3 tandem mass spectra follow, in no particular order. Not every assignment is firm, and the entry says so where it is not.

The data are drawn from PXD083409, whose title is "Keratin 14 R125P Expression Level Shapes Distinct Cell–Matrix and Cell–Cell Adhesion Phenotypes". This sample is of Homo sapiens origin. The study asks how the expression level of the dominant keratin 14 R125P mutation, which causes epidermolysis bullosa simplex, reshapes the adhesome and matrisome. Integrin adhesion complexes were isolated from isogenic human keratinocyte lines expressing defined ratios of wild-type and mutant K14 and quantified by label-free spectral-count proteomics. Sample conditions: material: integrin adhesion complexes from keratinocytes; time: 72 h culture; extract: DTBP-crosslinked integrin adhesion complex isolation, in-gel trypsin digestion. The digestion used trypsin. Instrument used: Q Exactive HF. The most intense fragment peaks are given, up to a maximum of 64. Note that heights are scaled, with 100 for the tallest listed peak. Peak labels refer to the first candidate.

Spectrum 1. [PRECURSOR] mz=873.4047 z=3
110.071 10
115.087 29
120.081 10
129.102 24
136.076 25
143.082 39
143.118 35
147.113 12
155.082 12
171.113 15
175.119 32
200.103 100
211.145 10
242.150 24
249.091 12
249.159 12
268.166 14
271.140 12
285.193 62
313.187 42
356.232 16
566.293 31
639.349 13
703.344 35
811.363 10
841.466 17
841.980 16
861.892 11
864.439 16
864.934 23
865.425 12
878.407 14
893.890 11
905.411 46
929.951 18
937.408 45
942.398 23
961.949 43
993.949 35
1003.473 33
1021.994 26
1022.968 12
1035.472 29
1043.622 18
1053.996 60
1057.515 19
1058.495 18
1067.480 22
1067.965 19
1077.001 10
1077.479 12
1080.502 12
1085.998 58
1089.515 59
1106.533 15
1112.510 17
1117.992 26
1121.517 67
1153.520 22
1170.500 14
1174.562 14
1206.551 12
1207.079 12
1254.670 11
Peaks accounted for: y_1 at 175.119 | y_4 at 566.293 | y_14++ at 893.890 | y_15++ at 937.408 | y_16++ at 993.949 | y_18++ at 1117.992 | y_19++ at 1153.520 | b_2 at 143.082 | b_3 at 200.103 | b_4 at 313.187 | y_18-CH4SO++ at 1085.998 | y_19-CH4SO++ at 1121.517 | a_2 at 115.087 | a_4 at 285.193 | int AGL at 242.150 | imm(Y) at 136.076
Rank 1: AAGLATM[+15.9949]ISTMRPDIDNM[+31.9898]DEYVR (prob. 30%); AAGLATM[+15.9949]ISTM[+31.9898]RPDIDNMDEYVR (prob. 10%); other (prob. 60%)
Too few site-determining ions to place the modification firmly.

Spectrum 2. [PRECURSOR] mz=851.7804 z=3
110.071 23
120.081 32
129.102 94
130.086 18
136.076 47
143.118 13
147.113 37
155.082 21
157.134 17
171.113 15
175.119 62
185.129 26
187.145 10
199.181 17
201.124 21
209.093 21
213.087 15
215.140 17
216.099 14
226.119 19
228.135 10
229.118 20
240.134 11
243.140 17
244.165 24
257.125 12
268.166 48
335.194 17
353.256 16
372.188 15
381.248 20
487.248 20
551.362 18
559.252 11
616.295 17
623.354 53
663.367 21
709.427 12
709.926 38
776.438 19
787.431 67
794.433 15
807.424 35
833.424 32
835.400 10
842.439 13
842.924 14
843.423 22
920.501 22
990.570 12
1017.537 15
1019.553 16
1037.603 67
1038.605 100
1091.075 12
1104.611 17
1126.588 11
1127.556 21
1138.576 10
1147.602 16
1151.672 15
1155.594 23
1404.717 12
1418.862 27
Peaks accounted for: y_1 at 147.113 | y_3 at 335.194 | y_6 at 663.367 | y_9 at 990.570 | y_10 at 1104.611 | y_18++ at 1017.537 | y_19++ at 1091.075 | y_20++ at 1155.594 | b_3 at 372.188 | b_7 at 835.400 | y_1-H2O at 129.102 | y_1-NH3 at 130.086 | b_2-NH3 at 226.119 | imm(F) at 120.081
Rank 1: NKEFSQTLENEKNTLLSQISTK as its M+1 isotope (prob. 90%)
PTMs: none | Chemical formula: C109H182N30O40 | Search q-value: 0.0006 | Protein match: Golgin subfamily B member 1 (GOLGB1, Q14789) | Order not shown by the fragments: N1-K2, S5-T7, L8-K12, T14-L16, S17-I19, S20-T21

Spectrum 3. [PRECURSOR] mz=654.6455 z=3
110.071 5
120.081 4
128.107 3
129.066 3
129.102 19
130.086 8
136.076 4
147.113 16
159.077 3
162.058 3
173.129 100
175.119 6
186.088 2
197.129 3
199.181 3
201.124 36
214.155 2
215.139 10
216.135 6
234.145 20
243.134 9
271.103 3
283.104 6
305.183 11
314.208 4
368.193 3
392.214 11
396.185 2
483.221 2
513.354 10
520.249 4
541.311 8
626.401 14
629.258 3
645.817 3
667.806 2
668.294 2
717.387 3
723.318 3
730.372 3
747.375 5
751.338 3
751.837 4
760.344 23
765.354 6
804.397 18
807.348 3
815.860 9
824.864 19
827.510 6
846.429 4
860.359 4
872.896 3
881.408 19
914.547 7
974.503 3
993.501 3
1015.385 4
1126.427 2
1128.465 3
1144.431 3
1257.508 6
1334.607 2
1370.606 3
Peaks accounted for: y_1 at 147.113 | y_2 at 234.145 | y_3 at 305.183 | y_4 at 392.214 | y_11 at 1334.607 | y_11++ at 667.806 | y_13++ at 760.344 | y_14++ at 824.864 | y_15++ at 881.408 | b_2 at 201.124 | b_3 at 314.208 | y_1-H2O at 129.102 | y_1-NH3 at 130.086 | y_2-H2O at 216.135 | y_12-NH3++ at 723.318 | y_13-H2O++ at 751.338 | y_13-NH3++ at 751.837 | y_14-H2O++ at 815.860 | y_15-NH3++ at 872.896 | a_2 at 173.129 | int SA at 159.077 | int GQ at 186.088 | int LE-CO at 215.139 | int LE at 243.134 | imm(H) at 110.071 | imm(Y) at 136.076
Rank 1: SLLEGQEDH[+57.0215]YNNLSASK (prob. 50%); SLLEGQED[+57.0215]HYNNLSASK (prob. 15%); SLLEGQE[+57.0215]DHYNNLSASK (prob. 10%); other (prob. 25%)
Too few site-determining ions to place the modification firmly.